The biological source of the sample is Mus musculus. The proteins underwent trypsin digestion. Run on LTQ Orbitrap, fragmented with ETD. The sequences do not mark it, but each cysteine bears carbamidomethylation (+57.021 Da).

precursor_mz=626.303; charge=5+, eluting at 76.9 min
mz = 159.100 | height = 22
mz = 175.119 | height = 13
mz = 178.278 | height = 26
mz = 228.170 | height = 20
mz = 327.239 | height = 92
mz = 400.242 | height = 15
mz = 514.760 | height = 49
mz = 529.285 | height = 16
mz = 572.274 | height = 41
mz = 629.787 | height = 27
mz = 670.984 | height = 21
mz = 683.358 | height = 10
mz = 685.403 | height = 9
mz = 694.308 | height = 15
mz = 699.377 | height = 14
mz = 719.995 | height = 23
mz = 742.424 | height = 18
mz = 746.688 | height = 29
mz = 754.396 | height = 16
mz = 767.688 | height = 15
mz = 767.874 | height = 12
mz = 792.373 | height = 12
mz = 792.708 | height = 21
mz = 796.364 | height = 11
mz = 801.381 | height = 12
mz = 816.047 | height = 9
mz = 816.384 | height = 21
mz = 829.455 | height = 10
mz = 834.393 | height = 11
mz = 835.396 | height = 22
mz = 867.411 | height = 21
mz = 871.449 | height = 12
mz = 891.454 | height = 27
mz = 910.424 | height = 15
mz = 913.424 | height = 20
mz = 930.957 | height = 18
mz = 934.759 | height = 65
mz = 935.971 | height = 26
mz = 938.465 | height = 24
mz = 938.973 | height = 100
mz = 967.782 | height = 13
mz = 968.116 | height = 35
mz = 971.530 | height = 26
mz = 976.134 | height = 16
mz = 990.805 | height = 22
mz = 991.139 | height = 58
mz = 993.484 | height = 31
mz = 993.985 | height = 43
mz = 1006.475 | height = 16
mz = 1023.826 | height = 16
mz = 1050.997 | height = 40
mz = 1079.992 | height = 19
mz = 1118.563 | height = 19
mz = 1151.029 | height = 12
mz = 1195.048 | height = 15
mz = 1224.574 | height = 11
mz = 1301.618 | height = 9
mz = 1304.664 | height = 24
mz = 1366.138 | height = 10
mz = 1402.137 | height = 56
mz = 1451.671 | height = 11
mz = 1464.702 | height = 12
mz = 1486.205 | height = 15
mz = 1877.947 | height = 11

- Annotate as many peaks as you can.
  {"y1": 175.119, "y6": 699.377, "z1": 159.100, "z3": 400.242, "z4": 529.285, "z6": 683.358, "z7": 754.396, "z8": 891.454, "z9++": 514.760, "z10++": 572.274, "z11++": 629.787, "z12++": 694.308, "z18+++": 670.984, "z19+++": 719.995, "z22+++": 796.364, "z26+++": 934.759, "z27+++": 967.782, "c2": 228.170, "c3": 327.239, "c6": 685.403, "c7": 742.424, "c8": 829.455, "c10": 971.530, "c11": 1118.563, "c13": 1304.664, "c17++": 871.449, "c18++": 935.971, "c19++": 993.484, "c20++": 1050.997, "c21+++": 746.688, "c22+++": 792.373, "c23+++": 816.047, "c25+++": 867.411, "c26+++": 910.424, "c28+++": 990.805, "c22+++ iso1": 792.708, "c23+++ iso1": 816.384, "z27+++ iso1": 968.116, "c28+++ iso1": 991.139, "c19++ iso1": 993.985}

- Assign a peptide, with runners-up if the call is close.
  IPVFPNGSAAM[Oxidation]SVDPPKEDDHHAGPELQR (99%)